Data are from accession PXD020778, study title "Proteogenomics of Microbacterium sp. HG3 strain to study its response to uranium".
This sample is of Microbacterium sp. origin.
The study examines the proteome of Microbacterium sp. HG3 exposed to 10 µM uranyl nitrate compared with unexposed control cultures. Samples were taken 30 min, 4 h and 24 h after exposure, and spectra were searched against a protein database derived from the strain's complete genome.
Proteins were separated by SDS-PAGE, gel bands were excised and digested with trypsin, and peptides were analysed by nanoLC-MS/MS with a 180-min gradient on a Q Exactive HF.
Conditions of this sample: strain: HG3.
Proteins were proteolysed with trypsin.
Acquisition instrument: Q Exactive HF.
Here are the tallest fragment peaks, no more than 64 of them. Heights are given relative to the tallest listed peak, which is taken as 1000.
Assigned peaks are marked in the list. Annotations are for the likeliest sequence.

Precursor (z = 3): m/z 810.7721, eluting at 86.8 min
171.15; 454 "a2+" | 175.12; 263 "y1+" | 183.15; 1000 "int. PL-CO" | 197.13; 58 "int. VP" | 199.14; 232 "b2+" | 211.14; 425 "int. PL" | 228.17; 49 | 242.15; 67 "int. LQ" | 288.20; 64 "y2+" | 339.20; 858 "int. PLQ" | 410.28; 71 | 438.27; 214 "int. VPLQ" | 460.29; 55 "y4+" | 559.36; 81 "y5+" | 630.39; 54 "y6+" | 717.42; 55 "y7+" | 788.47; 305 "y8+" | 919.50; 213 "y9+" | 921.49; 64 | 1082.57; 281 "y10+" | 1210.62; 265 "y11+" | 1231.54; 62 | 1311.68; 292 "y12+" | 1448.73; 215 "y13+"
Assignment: VVPLQVAGAFHTQYMASAVTALR, 0.99
Precursor mass error: +2.3 ppm; Share of listed intensity explained: 96%; Bonds covered: 13 of 22